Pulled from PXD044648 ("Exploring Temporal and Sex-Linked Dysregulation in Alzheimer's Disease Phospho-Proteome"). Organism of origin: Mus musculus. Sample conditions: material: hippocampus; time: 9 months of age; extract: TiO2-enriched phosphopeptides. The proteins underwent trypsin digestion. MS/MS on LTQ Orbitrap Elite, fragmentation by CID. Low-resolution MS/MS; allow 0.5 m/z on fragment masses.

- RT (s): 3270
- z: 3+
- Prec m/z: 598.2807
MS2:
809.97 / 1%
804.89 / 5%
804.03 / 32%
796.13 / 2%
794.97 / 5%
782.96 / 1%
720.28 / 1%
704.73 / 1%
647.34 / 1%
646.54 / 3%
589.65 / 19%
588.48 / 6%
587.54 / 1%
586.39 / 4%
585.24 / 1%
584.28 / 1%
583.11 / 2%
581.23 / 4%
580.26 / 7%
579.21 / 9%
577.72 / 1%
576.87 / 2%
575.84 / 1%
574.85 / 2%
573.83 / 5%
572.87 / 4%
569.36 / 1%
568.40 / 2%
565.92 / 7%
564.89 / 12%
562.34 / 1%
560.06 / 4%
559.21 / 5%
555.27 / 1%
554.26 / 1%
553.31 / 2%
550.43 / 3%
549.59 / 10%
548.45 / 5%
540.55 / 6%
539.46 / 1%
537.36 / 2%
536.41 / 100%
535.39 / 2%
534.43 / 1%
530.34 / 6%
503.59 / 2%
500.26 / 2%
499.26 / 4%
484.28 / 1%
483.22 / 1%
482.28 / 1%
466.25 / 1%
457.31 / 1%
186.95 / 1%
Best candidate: ADPTVQLAPS[Phospho]PPKS[Phospho]PK (very likely)
Molecular formula: C73H123N19O29P2; Monoisotopic mass: 1791.8209 Da; Intensity explained: 48%; Neutral mass: 1791.820 Da
Ions assigned: 499.26: y8++, 804.03: y14++, 536.41: y14+++, 794.97: y14-H2O++, 579.21: b11++ or b12-H3PO4++